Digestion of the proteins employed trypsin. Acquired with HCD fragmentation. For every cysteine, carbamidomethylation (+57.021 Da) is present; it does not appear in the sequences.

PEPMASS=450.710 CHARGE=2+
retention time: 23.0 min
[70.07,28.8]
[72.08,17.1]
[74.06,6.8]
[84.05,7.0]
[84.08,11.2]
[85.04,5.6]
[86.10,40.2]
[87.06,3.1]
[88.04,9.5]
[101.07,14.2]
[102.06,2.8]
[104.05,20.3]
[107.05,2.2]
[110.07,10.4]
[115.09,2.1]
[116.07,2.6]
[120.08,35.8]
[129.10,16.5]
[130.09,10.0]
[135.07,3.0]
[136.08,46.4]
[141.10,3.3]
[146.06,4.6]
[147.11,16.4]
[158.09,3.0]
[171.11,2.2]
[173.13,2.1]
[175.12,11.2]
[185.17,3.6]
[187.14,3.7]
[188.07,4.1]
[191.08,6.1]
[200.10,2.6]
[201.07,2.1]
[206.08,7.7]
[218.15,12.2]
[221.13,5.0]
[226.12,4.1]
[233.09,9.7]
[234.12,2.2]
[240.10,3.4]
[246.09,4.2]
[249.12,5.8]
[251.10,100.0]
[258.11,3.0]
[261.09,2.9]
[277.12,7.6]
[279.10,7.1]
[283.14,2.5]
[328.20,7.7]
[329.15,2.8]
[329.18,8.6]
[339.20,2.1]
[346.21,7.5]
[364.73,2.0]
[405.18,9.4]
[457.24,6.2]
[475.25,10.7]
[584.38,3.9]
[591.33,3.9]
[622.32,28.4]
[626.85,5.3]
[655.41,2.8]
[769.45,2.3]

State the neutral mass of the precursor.
899.405 Da, which is the difference m/z − 1.00728 multiplied by 2.

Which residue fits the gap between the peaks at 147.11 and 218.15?
The gap equals 71.04 and corresponds to alanine (A), which has a residue mass of 71.04.

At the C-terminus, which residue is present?
It is lysine (K).

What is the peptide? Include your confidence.
DYFEQAK
Match confidence: firm, 99%

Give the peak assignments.
84.05 (imm(E-H2O)), 84.08 (imm(K-NH3)), 88.04 (a1), 101.07 (imm(Q)), 102.06 (imm(E)), 120.08 (imm(F)), 129.10 (y1-H2O), 130.09 (y1-NH3), 136.08 (imm(Y)), 147.11 (y1), 200.10 (internal QA), 218.15 (y2), 240.10 (internal EQ-H2O), 249.12 (internal FE-CO), 251.10 (a2), 258.11 (internal EQ), 261.09 (b2-H2O), 277.12 (internal FE), 279.10 (b2), 328.20 (y3-H2O), 329.15 (internal EQA), 329.18 (y3-NH3), 346.21 (y3), 405.18 (internal FEQ), 457.24 (y4-H2O), 475.25 (y4), 622.32 (y5)

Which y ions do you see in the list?
y1, y2, y3, y4 and y5.

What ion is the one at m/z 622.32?
The peak at m/z 622.32 comes from y5, that is, the last 5 residues (FEQAK), charge 1+.

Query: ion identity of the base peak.
The peak at m/z 251.10 is a2: the first 2 residues (DY), charge 1+, minus CO.